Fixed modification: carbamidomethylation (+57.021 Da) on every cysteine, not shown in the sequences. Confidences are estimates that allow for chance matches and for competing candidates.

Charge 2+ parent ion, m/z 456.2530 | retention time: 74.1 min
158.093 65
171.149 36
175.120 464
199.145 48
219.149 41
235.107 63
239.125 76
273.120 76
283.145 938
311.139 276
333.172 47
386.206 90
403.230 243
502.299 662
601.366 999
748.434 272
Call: YFVVLDR
Conf.: 99%
Other contenders: nothing close
Modifications: none | Chemical formula: C44H66N10O11 | Calculated monoisotopic mass: 910.4913 Da | Explained intensity: 95% | Backbone bonds with an ion: 5 of 6 | Protein match: Protein kinase domain-containing protein (THAPSDRAFT_20696, B8BQ48) | Residues: 143-149 | Order taken from the database: L5-D6
Peak annotations:
158.093 65 y1-NH3+
171.149 36 int VV-CO
175.120 464 y1+
199.145 48 int VV
219.149 41 none
235.107 63 none
239.125 76 none
273.120 76 y2-NH3+
283.145 938 a2+
311.139 276 b2+
333.172 47 none
386.206 90 y3-NH3+
403.230 243 y3+
502.299 662 y4+
601.366 999 y5+
748.434 272 y6+

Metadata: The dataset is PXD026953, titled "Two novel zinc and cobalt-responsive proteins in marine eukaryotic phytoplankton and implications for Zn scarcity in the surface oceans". Recorded for this sample: organism: Thalassiosira pseudonana; strain: CCMP1335; material: whole cells; treatment: cobalt added (no zinc); time: log phase; medium: EDTA-buffered trace metal seawater medium. Proteins were proteolysed with trypsin. The peptides were measured on Q Exactive.